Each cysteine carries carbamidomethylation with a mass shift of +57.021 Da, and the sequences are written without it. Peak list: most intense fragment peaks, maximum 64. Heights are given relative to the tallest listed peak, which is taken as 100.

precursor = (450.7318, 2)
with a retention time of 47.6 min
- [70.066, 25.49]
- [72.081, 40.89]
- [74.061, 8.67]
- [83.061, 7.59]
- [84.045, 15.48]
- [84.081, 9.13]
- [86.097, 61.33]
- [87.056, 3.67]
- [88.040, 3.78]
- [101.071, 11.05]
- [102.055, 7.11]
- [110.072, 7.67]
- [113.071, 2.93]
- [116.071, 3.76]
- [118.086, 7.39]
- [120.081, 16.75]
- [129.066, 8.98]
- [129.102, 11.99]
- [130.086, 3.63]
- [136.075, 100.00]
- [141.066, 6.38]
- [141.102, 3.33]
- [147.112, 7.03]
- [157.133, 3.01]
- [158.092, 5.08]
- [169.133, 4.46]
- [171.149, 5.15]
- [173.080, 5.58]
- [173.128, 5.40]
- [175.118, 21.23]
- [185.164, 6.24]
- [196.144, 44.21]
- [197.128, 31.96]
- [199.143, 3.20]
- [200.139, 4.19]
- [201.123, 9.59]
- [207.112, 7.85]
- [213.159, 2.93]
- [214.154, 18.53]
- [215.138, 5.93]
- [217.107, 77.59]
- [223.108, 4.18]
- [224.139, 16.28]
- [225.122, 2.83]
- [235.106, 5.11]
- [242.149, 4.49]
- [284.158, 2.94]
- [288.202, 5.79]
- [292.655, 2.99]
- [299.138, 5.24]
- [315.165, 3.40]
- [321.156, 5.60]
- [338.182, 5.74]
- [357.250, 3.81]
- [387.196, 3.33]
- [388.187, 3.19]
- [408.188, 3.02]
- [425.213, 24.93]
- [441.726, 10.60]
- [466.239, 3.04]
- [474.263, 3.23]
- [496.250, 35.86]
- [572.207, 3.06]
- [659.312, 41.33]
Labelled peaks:
m/z 175.118: y(1)+
m/z 338.182: y(2)+
m/z 425.213: y(3)+
m/z 496.250: y(4)+
m/z 659.312: y(5)+
m/z 242.149: b(2)+
m/z 158.092: y(1)-NH3+
m/z 321.156: y(2)-NH3+
m/z 408.188: y(3)-NH3+
m/z 224.139: b(2)-H2O+
m/z 225.122: b(2)-NH3+
m/z 388.187: b(3)-NH3+
m/z 101.071: a(1)+
m/z 214.154: a(2)+
m/z 441.726: p-H2O++
m/z 207.112: internal YA-CO
m/z 235.106: internal YA
m/z 84.045: imm. Q-NH3
m/z 86.097: imm. L/I
m/z 136.075: imm. Y
Peptide candidates:
1) QLYASYR (confidence 0.99)
Molecular formula: C41H61N11O12 | Precursor mass error: -1.2 ppm | Explained intensity: 48% | Protein match: Titin isoform X4 (ttn.1, A0AC58GHI6) | Protein's organism: Danio rerio | Observed mass: 899.449 Da | Order not shown by the fragments: Q1-L2

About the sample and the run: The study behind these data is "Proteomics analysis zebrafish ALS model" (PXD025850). Organism(s): Danio rerio. Sample conditions: material: whole larvae; time: 6 days post fertilization. The digesting enzyme was trypsin. Instrument of acquisition: Q Exactive.